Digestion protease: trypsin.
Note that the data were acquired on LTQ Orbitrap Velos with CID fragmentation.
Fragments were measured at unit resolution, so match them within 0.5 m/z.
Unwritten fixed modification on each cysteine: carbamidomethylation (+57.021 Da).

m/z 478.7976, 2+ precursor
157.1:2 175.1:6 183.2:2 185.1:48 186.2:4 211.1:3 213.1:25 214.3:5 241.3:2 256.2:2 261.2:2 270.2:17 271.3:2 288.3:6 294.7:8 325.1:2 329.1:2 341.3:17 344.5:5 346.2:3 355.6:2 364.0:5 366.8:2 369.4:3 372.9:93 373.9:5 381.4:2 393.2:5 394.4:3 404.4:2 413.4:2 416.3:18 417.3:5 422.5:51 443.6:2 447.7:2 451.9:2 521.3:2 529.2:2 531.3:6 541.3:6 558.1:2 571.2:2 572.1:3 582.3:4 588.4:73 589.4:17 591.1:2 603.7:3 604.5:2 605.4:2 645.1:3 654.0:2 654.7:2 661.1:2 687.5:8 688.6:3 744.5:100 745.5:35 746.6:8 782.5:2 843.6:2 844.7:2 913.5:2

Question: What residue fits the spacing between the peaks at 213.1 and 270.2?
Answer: Observed 57.1, residue mass 57.0, matched to glycine (G).

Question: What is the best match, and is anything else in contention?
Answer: IVGVGDKIR, probability 99%

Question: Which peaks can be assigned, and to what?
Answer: y7 at 744.5, y7 2+ at 372.9, y5 at 588.4, y8 2+ at 422.5, a2 at 185.1, y7 isotope at 745.5, b2 at 213.1, y3 at 416.3, y5 isotope at 589.4, a4 at 341.3, b3 at 270.2, y5 2+ at 294.7, y6 at 687.5, y1 at 175.1, y2 at 288.3, y4 at 531.3, b6 at 541.3, y3 isotope at 417.3, b4 at 369.4, y6 isotope at 688.6, y1-H2O at 157.1, b8 at 782.5, y8 at 843.6

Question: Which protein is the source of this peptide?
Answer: ATP synthase subunit gamma (ATP5C1, A0A0B8RW24), residues 130 to 138.